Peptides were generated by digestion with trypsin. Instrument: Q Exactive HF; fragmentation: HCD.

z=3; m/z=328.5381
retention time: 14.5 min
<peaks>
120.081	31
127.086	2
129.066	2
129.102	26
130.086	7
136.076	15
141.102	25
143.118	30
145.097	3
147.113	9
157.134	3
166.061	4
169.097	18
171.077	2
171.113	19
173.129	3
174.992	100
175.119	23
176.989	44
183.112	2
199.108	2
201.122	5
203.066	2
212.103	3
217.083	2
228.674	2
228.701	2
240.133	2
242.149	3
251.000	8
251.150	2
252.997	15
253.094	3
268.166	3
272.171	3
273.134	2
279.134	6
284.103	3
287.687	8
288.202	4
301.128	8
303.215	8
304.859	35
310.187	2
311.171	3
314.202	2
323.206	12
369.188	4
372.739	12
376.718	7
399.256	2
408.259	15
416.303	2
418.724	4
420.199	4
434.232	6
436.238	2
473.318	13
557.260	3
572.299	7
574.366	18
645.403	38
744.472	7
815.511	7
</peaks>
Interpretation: APAVATGIKR [0.99]
Chemical formula: C43H78N14O12 | Mass error: +0.1 ppm | Matched intensity: 38% | Bonds covered: 9 of 9 | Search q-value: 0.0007 | Observed mass: 982.592 Da | Order taken from the database: none
Assigned peaks: 141.102 a2; 169.097 b2; 175.119 y1; 240.133 b3; 242.149 int AVA; 268.166 int PAV; 287.687 y5(2+); 303.215 y2; 304.859 y9(3+); 314.202 y6-H2O(2+); 323.206 y6(2+); 372.739 y7(2+); 399.256 y8-H2O(2+); 408.259 y8(2+); 416.303 y3; 473.318 y4; 574.366 y5; 645.403 y6; 744.472 y7; 815.511 y8